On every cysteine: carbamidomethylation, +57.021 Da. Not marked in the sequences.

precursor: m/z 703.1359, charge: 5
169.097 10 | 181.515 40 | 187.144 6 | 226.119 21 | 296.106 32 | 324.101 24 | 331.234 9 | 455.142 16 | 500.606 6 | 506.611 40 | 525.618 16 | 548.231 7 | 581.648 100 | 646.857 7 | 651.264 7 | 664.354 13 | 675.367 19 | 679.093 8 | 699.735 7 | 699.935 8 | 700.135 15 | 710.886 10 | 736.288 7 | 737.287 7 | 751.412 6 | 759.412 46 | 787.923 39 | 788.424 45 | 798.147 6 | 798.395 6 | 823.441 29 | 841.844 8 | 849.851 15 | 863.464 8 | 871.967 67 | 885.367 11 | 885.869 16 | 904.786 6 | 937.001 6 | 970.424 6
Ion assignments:
581.648 y18+++
871.967 y18++
759.412 y15++
788.424 y16++ M+1
506.611 y15+++
787.923 y16++
296.106 a2
823.441 y17++
324.101 b2
226.119 int. GAP
675.367 y13++
525.618 y16+++
455.142 b3
885.869 b16++ M+1
849.851 b15++
700.135 precursor-NH3^5 M+2
885.367 b16++
169.097 int. AP
710.886 y14++
331.234 y3
699.935 precursor-NH3^5 M+1
646.857 y12++
699.735 precursor-NH3^5
736.288 b12++
651.264 b5-H2O
904.786 y28+++
Likeliest peptide: CYMTLMSAMHMNLGGAPAGPAGTGKTETTKDLAK
Est. probability: 0.90
Modifications: only the fixed ones
Matched intensity: 82%
Bonds covered: 13 of 33
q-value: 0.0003
Measured neutral mass: 3510.643 Da

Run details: The origin of the sample is Chlamydomonas reinhardtii. Conditions of this sample: strain: CC-4422 (dhc1b-3, mt+); genotype: dhc1b-3 temperature-sensitive dynein-2 heavy chain mutant; material: cilia; treatment: 34 °C for 10 hours, in situ DSSO cross-linking; medium: Tris-acetate-phosphate (TAP); extract: DSSO cross-linked peptides, size exclusion chromatography fraction; fraction: SEC B2. Protein digestion was performed with trypsin. Acquisition instrument: Orbitrap Eclipse.